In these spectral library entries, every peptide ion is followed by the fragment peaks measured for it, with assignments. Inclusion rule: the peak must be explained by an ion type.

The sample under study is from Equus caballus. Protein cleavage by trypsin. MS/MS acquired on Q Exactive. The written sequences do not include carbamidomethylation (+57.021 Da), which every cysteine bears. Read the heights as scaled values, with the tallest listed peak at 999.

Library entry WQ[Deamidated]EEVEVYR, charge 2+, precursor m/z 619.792
102.0557 128 imm. E
112.0876 38 imm. R-NH3
136.0761 137 imm. Y
158.0929 53 y1-NH3
159.0921 999 imm. W
175.1195 352 y1
201.1240 41 internal-EV-CO
229.1190 111 internal-EV
241.0826 60 internal-Q[Deamidated]E-H2O
259.0933 62 internal-Q[Deamidated]E
288.1353 64 a2
298.1195 100 b2-H2O
299.1037 125 b2-NH3
316.1303 51 b2
321.1564 125 y2-NH3
338.1833 95 y2
340.1512 56 internal-EEV-H2O
358.1620 57 internal-EEV
420.2254 51 y3-NH3
428.1456 41 b3-NH3
437.2520 202 y3
487.2046 50 internal-Q[Deamidated]EEV
548.2825 36 y4-H2O
566.2955 171 y4
665.3631 195 y5
776.3973 42 y6-H2O
794.4059 182 y6
905.4407 50 y7-H2O
923.4485 448 y7
1034.4816 201 y8-H2O
1052.4955 172 y8
Assignment confidence: 0.99